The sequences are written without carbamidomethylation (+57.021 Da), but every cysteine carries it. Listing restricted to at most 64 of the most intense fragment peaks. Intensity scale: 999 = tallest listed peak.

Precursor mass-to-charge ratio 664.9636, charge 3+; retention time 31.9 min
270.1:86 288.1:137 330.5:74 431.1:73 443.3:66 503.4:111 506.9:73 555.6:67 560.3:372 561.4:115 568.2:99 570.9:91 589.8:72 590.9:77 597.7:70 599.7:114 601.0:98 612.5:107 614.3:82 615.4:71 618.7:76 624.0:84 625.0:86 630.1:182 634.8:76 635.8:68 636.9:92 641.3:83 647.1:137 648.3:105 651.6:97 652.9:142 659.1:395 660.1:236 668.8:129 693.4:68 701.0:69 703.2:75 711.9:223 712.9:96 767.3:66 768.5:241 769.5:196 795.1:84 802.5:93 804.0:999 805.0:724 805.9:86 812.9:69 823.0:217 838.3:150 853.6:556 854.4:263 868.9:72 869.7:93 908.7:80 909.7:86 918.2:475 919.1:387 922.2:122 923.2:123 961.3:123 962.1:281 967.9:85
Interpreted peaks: 711.9 [y_11^2+], 768.5 [y_12^2+ +I], 804.0 [y_13^2+ +A], 853.6 [y_14^2+ +V], 918.2 [y_15^2+ +E], 612.5 [y_15^3+], 961.3 [y_16^2+ +S], 288.1 [b_3 +ASE], 270.1 [b_3-H2O], 659.1 [precursor-H2O^3+]
Best candidate: ASEVAIEEEKEEEEDEK (strong)
Precursor error: -0.3 ppm | Share of listed intensity explained: 33% | Cleavages seen: 6 of 16 | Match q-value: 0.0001 | Organism: Homo sapiens | Observed mass: 1991.869 Da | Order not fixed by the main ion series: E7-K17

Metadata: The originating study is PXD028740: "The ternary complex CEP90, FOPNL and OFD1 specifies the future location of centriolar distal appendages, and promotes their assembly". Taxon: Homo sapiens. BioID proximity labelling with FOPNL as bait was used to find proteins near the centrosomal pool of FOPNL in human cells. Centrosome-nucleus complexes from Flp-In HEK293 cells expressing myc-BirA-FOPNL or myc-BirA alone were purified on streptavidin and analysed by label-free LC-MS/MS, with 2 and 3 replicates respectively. Sample conditions: strain: HEK293 Flp-In T-REx; material: centrosome-nucleus complexes; extract: streptavidin pull-down (BioID). The proteins had been digested by trypsin. Fragmentation was carried out by CID, with Orbitrap Fusion as the instrument. Fragments were measured at unit resolution, so match them within 0.5 m/z.